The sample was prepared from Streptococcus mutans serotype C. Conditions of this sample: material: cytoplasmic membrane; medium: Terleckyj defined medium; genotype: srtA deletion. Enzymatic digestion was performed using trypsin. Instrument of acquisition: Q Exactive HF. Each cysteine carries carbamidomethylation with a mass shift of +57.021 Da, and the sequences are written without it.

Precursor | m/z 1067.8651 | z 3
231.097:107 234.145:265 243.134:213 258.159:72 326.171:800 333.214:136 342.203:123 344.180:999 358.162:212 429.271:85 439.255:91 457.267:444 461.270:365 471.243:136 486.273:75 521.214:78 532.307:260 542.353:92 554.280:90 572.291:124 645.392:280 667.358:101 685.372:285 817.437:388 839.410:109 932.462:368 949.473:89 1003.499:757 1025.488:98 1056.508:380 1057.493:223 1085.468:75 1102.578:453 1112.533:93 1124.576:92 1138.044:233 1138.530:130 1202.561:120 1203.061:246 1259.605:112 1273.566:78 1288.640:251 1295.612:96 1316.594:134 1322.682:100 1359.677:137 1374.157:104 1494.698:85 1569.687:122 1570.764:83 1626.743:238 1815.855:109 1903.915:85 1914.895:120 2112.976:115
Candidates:
* ITELLDIEYPIFQGGMAWVADGDLAGAVSK with a sodium ion in place of a proton (+21.982 Da); the site is not settled - 0.90
Organism: Streptococcus mutans
Annotation:
231.097 107 int(TE)
234.145 265 y2
243.134 213 int(EL)
258.159 72 ?
326.171 800 b3-H2O
333.214 136 y3
342.203 123 int(LLD)
344.180 999 b3
358.162 212 ?
429.271 85 a4
439.255 91 b4-H2O
457.267 444 b4
461.270 365 y5
471.243 136 int(ELLD)
486.273 75 int(PIFQ)
521.214 78 ?
532.307 260 y6
542.353 92 ?
554.280 90 ?
572.291 124 ?
645.392 280 y7
667.358 101 b6-H2O
685.372 285 b6
817.437 388 y9
839.410 109 ?
932.462 368 y10
949.473 89 b8
1003.499 757 y11
1025.488 98 ?
1056.508 380 ?
1057.493 223 ?
1085.468 75 ?
1102.578 453 y12
1112.533 93 b9
1124.576 92 ?
1138.044 233 ?
1138.530 130 ?
1202.561 120 y23++
1203.061 246 y23++ isotope
1259.605 112 ?
1273.566 78 ?
1288.640 251 y13
1295.612 96 ?
1316.594 134 ?
1322.682 100 b11
1359.677 137 y14
1374.157 104 ?
1494.698 85 ?
1569.687 122 ?
1570.764 83 ?
1626.743 238 ?
1815.855 109 ?
1903.915 85 ?
1914.895 120 ?
2112.976 115 ?